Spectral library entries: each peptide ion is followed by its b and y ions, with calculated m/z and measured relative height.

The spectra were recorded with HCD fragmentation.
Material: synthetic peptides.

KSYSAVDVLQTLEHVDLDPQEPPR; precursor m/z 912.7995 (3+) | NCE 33
#1 [175.119:15] [y1]
#2 [216.134:4] [b2]
#3 [272.172:3] [y2]
#4 [369.224:33] [y3]
#5 [537.267:4] [b5]
#6 [596.814:4] [b11^2+]
#7 [636.335:6] [b6]
#8 [651.826:6] [y11^2+]
#9 [723.378:100] [y6]
#10 [751.362:6] [b7]
#11 [786.407:8] [b14^2+]
#12 [823.413:7] [y14^2+]
#13 [838.405:6] [y7]
#14 [850.430:11] [b8]
#15 [893.455:6] [b16^2+]
#16 [943.984:5] [y16^2+]
#17 [951.489:8] [y8]
#18 [963.515:3] [b9]
#19 [993.518:4] [y17^2+]
#20 [1007.510:8] [b18^2+]
#21 [1051.032:4] [y18^2+]
#22 [1066.516:24] [y9]
#23 [1091.573:3] [b10]
#24 [1100.566:5] [y19^2+]
#25 [1165.585:13] [y10]
#26 [1179.600:5] [y21^2+]
#27 [1302.644:7] [y11]

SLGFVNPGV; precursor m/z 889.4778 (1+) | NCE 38
#1 [175.108:5] [y2]
#2 [201.123:48] [b2]
#3 [258.145:78] [b3]
#4 [272.160:100] [y3]
#5 [386.203:9] [y4]
#6 [405.213:15] [b4]
#7 [504.282:5] [b5]

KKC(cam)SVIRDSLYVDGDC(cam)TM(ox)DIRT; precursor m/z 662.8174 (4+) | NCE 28
#1 [120.066:14] [y1]
#2 [129.102:32] [b2^2+]
#3 [257.197:6] [b2]
#4 [276.167:41] [y2]
#5 [326.160:3] [y5^2+]
#6 [376.684:15] [y6^2+]
#7 [389.251:33] [y3]
#8 [456.699:18] [y7^2+]
#9 [504.278:39] [y4]
#10 [522.277:10] [b13^3+]
#11 [541.284:3] [b14^3+]
#12 [542.724:4] [y9^2+]
#13 [579.626:7] [b15^3+]
#14 [594.332:33] [b10^2+]
#15 [651.313:58] [y5]
#16 [675.864:100] [b11^2+]
#17 [725.398:72] [b12^2+]
#18 [752.361:43] [y6]
#19 [782.911:34] [b13^2+]
#20 [811.422:22] [b14^2+]
#21 [868.935:60] [b15^2+]
#22 [912.391:11] [y7]
#23 [948.951:15] [b16^2+]
#24 [999.475:5] [b17^2+]
#25 [1084.440:5] [y9]
#26 [1130.506:5] [b19^2+]
#27 [1199.467:6] [y10]

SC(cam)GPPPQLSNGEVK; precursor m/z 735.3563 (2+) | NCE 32
#1 [147.113:11] [y1]
#2 [246.181:15] [y2]
#3 [248.070:19] [b2]
#4 [305.091:20] [b3]
#5 [402.144:6] [b4]
#6 [432.245:5] [y4]
#7 [486.261:15] [y9^2+]
#8 [499.197:8] [b5]
#9 [534.788:57] [y10^2+]
#10 [546.288:6] [y5]
#11 [583.314:79] [y11^2+]
#12 [611.825:13] [y12^2+]
#13 [633.320:23] [y6]
#14 [724.308:2] [b7]
#15 [746.404:15] [y7]
#16 [837.392:3] [b8]
#17 [874.463:6] [y8]
#18 [971.516:64] [y9]
#19 [1068.568:100] [y10]
#20 [1165.621:22] [y11]
#21 [1222.643:38] [y12]

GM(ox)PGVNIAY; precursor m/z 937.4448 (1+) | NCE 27
#1 [205.064:5] [b2]
#2 [253.118:1] [y2]
#3 [359.138:6] [b4]
#4 [458.207:20] [b5]
#5 [480.245:4] [y4]
#6 [572.250:8] [b6]
#7 [685.334:26] [b7]
#8 [733.388:100] [y7]
#9 [756.371:11] [b8]

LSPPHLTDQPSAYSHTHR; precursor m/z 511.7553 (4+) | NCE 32
#1 [175.119:25] [y1]
#2 [201.123:59] [b2]
#3 [275.646:14] [y4^2+]
#4 [312.178:15] [y2]
#5 [319.162:14] [y5^2+]
#6 [352.505:18] [y9^3+]
#7 [395.192:20] [y10^3+]
#8 [400.694:21] [y6^2+]
#9 [413.226:28] [y3]
#10 [436.212:20] [y7^2+]
#11 [467.216:9] [y12^3+]
#12 [479.728:23] [y8^2+]
#13 [528.255:83] [y9^2+]
#14 [532.288:7] [b5]
#15 [544.599:7] [b15^3+]
#16 [550.284:31] [y4]
#17 [550.597:27] [y14^3+]
#18 [582.948:32] [y15^3+]
#19 [592.284:4] [y10^2+]
#20 [615.299:100] [y16^3+]
#21 [637.316:54] [y5]
#22 [644.310:19] [y17^3+]
#23 [649.797:4] [y11^2+]
#24 [700.321:15] [y12^2+]
#25 [747.865:4] [b14^2+]
#26 [756.863:16] [y13^2+]
#27 [800.380:39] [y6]
#28 [816.394:3] [b15^2+]
#29 [825.393:16] [y14^2+]
#30 [861.446:1] [b8]
#31 [871.417:28] [y7]
#32 [873.919:20] [y15^2+]
#33 [958.449:20] [y8]
#34 [1055.502:22] [y9]
#35 [1183.560:3] [y10]
#36 [1298.587:2] [y11]
#37 [1399.635:2] [y12]
#38 [1512.719:1] [y13]

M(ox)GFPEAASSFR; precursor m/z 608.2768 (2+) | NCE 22
#1 [205.064:16] [b2]
#2 [352.133:59] [b3]
#3 [432.714:9] [y8^2+]
#4 [496.251:3] [y4]
#5 [506.248:7] [y9^2+]
#6 [567.289:4] [y5]
#7 [578.228:2] [b5]
#8 [638.326:4] [y6]
#9 [649.265:2] [b6]
#10 [720.302:1] [b7]
#11 [767.368:2] [y7]
#12 [864.421:100] [y8]
#13 [1011.489:3] [y9]
#14 [1068.511:1] [y10]

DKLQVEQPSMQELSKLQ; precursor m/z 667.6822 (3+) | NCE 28
#1 [147.076:80] [y1]
#2 [244.129:28] [b2]
#3 [260.160:35] [y2]
#4 [294.689:7] [y5^2+]
#5 [357.213:7] [b3]
#6 [388.255:31] [y3]
#7 [421.224:13] [b7^2+]
#8 [423.240:13] [y7^2+]
#9 [469.751:4] [b8^2+]
#10 [475.287:85] [y4]
#11 [485.272:29] [b4]
#12 [488.760:11] [y8^2+]
#13 [513.267:14] [b9^2+]
#14 [532.276:3] [y9^2+]
#15 [578.787:6] [b10^2+]
#16 [580.803:98] [y10^2+]
#17 [584.340:37] [b5]
#18 [588.372:81] [y5]
#19 [642.816:8] [b11^2+]
#20 [644.832:8] [y11^2+]
#21 [707.338:19] [b12^2+]
#22 [713.383:39] [b6]
#23 [717.414:82] [y6]
#24 [758.887:7] [y13^2+]
#25 [807.396:9] [b14^2+]
#26 [841.441:100] [b7]
#27 [845.473:52] [y7]
#28 [871.443:9] [b15^2+]
#29 [879.459:10] [y15^2+]
#30 [927.985:12] [b16^2+]
#31 [976.513:27] [y8]
#32 [1025.526:32] [b9]
#33 [1063.545:10] [y9]
#34 [1156.567:21] [b10]
#35 [1160.598:15] [y10]
#36 [1284.625:4] [b11]

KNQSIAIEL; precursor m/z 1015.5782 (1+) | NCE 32
#1 [243.145:23] [b2]
#2 [371.204:31] [b3]
#3 [458.236:25] [b4]
#4 [571.320:66] [b5]
#5 [642.357:78] [b6]
#6 [755.441:100] [b7]
#7 [884.484:43] [b8]

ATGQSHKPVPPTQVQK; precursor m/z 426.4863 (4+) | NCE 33
#1 [147.113:59] [y1]
#2 [173.092:100] [b2]
#3 [230.114:20] [b3]
#4 [275.171:51] [y2]
#5 [335.182:22] [b10^3+]
#6 [350.703:15] [y6^2+]
#7 [358.172:5] [b4]
#8 [367.533:5] [b11^3+]
#9 [374.240:78] [y3]
#10 [399.229:80] [y7^2+]
#11 [401.216:5] [b12^3+]
#12 [453.743:22] [b9^2+]
#13 [502.298:61] [y4]
#14 [550.796:5] [b11^2+]
#15 [582.263:7] [b6]
#16 [601.320:5] [b12^2+]
#17 [603.346:54] [y5]
#18 [700.399:100] [y6]
#19 [710.358:12] [b7]
#20 [797.452:61] [y7]
#21 [807.411:7] [b8]
#22 [906.479:12] [b9]
#23 [993.573:5] [y9]

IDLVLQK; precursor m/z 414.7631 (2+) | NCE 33
#1 [147.113:22] [y1]
#2 [229.118:98] [b2]
#3 [275.171:53] [y2]
#4 [342.202:15] [b3]
#5 [388.255:93] [y3]
#6 [441.271:22] [b4]
#7 [487.324:43] [y4]
#8 [600.408:64] [y5]
#9 [715.435:100] [y6]

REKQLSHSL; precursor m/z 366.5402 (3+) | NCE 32
#1 [110.071:100] [immonium H]
#2 [132.102:38] [y1]
#3 [207.627:7] [b3^2+]
#4 [219.134:30] [y2]
#5 [271.656:15] [b4^2+]
#6 [286.151:76] [b2]
#7 [356.193:25] [y3]
#8 [414.246:95] [b3]
#9 [440.243:43] [b7^2+]
#10 [443.225:27] [y4]
#11 [483.759:13] [b8^2+]
#12 [542.305:17] [b4]
#13 [556.309:17] [y5]
#14 [655.389:10] [b5]
#15 [742.421:8] [b6]

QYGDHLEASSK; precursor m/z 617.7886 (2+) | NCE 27
#1 [147.113:33] [y1]
#2 [234.145:33] [y2]
#3 [292.129:17] [b2]
#4 [321.177:33] [y3]
#5 [386.203:33] [y7^2+]
#6 [392.214:50] [y4]
#7 [472.228:33] [y9^2+]
#8 [521.257:50] [y5]
#9 [553.759:50] [y10^2+]
#10 [634.341:33] [y6]
#11 [771.400:50] [y7]
#12 [943.448:100] [y9]

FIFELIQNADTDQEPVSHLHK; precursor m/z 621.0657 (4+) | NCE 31
#1 [147.113:23] [y1]
#2 [261.160:79] [b2]
#3 [284.172:21] [y2]
#4 [397.256:7] [y3]
#5 [408.228:14] [b3]
#6 [409.238:21] [y7^2+]
#7 [534.315:17] [y4]
#8 [537.271:58] [b4]
#9 [537.788:4] [y9^2+]
#10 [595.302:16] [y10^2+]
#11 [621.347:82] [y5]
#12 [645.826:38] [y11^2+]
#13 [650.355:60] [b5]
#14 [703.339:47] [y12^2+]
#15 [720.415:3] [y6]
#16 [738.857:26] [y13^2+]
#17 [763.439:16] [b6]
#18 [795.879:52] [y14^2+]
#19 [817.468:100] [y7]
#20 [859.908:12] [y15^2+]
#21 [891.497:7] [b7]
#22 [916.450:8] [y16^2+]
#23 [946.510:19] [y8]
#24 [1074.569:8] [y9]
#25 [1189.596:7] [y10]
#26 [1290.644:7] [y11]